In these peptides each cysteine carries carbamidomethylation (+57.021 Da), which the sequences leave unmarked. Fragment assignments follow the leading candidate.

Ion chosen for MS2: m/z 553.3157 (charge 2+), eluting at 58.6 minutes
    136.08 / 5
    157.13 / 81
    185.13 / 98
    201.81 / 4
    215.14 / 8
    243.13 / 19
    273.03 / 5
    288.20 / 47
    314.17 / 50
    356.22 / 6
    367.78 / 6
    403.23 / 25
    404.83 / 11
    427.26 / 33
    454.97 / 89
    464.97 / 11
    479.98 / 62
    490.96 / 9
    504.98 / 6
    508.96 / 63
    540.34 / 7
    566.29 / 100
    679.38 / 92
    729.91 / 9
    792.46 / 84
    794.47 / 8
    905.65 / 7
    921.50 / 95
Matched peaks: 136.08 (immonium Y); 157.13 (a2); 185.13 (b2); 215.14 (internal LQ[Deamidated]-CO); 243.13 (internal LQ[Deamidated]); 288.20 (y2); 314.17 (b3); 356.22 (internal LQ[Deamidated]L); 403.23 (y3); 427.26 (b4); 540.34 (b5); 566.29 (y4); 679.38 (y5); 792.46 (y6); 921.50 (y7)
First choice: ALQ[Deamidated]LLYDLR - 0.99
Modifications: deamidation on Q3
Calculated monoisotopic mass: 1104.6179 Da
Cleavages seen: 6 of 8
Protein: Conserved oligomeric Golgi complex subunit 1 (COG1, Q8WTW3)
Observed mass: 1104.617 Da
Residues whose order the peaks leave open: A1-L2, L8-R9

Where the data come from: The sample material stems from Homo sapiens. Peptides were produced with trypsin as the protease. The experiment used HCD for fragmentation.